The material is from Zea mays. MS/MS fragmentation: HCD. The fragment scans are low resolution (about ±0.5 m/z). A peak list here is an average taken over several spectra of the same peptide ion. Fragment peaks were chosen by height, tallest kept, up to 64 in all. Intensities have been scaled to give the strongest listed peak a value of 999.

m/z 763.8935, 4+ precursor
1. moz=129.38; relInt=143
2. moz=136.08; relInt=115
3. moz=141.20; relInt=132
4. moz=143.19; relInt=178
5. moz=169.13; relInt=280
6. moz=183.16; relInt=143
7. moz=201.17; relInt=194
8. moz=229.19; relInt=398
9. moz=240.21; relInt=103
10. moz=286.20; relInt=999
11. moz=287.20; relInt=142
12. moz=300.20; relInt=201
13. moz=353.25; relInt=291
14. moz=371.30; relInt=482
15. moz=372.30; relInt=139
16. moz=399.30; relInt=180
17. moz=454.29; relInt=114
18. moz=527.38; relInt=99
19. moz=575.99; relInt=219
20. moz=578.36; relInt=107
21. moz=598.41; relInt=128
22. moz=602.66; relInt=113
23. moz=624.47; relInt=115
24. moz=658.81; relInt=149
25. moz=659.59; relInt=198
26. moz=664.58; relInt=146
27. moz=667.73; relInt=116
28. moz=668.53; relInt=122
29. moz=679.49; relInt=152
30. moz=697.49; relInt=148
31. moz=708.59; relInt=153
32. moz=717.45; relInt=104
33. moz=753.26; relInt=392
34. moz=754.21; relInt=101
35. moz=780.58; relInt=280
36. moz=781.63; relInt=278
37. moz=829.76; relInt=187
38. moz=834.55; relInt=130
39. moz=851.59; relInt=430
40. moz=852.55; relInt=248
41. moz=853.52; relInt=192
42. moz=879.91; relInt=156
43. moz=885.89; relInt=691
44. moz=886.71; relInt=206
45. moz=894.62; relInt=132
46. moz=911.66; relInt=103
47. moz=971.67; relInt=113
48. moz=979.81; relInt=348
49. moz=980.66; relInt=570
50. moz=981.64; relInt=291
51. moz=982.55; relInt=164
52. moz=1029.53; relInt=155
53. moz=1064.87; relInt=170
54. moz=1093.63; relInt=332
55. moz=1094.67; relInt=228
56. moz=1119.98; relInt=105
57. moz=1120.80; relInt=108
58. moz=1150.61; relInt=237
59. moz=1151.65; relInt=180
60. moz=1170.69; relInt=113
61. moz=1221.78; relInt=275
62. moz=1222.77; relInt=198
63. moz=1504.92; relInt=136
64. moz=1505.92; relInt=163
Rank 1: LDGLPAMVQAVHSNDPSVQLEATTQFRK
Conf.: 0.99
Calculated monoisotopic mass: 3051.5448 Da
Matched intensity: 53%
Bonds covered: 15 of 27
Stretches of unproven order: L1-D2, P5-A6, M7-Q9, A10-V11, H12-N14, P16-V18, Q25-K28
Peak assignments: a2 201.17, b2 229.19, b3 286.20, a4 371.30, b4 399.30, y4 578.36, y5 679.49, b14-H2O++ 708.59, b14++ 717.45, y6 780.58, y22+++ 829.76, y7-NH3 834.55, y7 851.59, y7 13C 852.55, y24+++ 885.89, y17++ 979.81, y8 980.66, y8 13C 981.64, y19++ 1064.87, y9 1093.63, y9 13C 1094.67, y10 1221.78, y10 13C 1222.77, y13 1504.92